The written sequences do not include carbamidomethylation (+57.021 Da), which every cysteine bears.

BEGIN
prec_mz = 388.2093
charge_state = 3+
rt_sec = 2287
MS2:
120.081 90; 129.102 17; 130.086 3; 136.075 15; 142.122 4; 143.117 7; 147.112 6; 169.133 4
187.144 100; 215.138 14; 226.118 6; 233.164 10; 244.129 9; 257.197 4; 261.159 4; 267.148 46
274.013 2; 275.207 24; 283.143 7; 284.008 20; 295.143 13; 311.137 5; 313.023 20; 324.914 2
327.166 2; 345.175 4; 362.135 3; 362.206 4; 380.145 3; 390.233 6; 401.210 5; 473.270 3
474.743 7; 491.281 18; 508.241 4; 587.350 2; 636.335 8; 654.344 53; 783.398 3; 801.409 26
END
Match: TLFFYTDKK
Match probability: 0.99
Modifications: none | Chemical formula: C57H83N11O15 | Theoretical neutral mass: 1161.6070 Da | Cleavages seen: 7 of 8 | Source protein: Signal-transducing adaptor protein 1 (STAP1, Q9ULZ2) | Taxon: Homo sapiens
What each peak is:
ion	m/z
Imm-F	120.081
y1-H2O	129.102
y1-NH3	130.086
Imm-Y	136.075
y1	147.112
a2	187.144
b2	215.138
internal-LF-CO	233.164
internal-DK	244.129
y2-H2O	257.197
internal-LF	261.159
internal-FF-CO	267.148
y2	275.207
internal-FY-CO	283.143
internal-FF	295.143
internal-FY	311.137
internal-TDK-H2O	327.166
internal-TDK	345.175
internal-YTD-H2O	362.135
b3	362.206
internal-YTD	380.145
y3	390.233
y6 2+	401.210
y4-H2O	473.270
y7 2+	474.743
y4	491.281
internal-YTDK	508.241
y5-H2O	636.335
y5	654.344
y6-H2O	783.398
y6	801.409

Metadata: Sample from Homo sapiens. MS/MS fragmentation: HCD.